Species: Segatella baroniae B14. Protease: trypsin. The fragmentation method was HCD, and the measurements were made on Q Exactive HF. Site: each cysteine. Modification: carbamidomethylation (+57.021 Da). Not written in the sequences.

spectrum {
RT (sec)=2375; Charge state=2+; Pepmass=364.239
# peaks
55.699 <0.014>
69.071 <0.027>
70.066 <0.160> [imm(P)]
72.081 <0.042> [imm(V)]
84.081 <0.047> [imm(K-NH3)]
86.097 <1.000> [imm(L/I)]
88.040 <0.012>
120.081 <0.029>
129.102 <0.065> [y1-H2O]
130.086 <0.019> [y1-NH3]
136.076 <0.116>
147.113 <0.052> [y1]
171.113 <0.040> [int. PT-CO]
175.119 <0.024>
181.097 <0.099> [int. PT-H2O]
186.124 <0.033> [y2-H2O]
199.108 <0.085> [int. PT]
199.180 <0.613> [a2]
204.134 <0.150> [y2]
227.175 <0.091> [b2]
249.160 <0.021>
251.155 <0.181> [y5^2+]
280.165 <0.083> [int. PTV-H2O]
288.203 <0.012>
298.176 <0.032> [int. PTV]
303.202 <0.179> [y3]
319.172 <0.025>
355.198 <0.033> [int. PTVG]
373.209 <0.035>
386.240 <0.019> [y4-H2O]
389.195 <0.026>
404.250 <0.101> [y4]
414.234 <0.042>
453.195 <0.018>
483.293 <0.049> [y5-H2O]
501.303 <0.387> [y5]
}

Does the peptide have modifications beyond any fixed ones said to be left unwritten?
Negative.

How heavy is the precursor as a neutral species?
The neutral mass is 726.463 Da, from (m/z − 1.00728) × 2.

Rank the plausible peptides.
IIPTVGK
Reliability: 0.99

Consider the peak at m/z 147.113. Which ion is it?
That peak, m/z 147.113, is y1: the last residue (K), charge 1+.

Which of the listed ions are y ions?
y1, y2, y3, y4 and y5.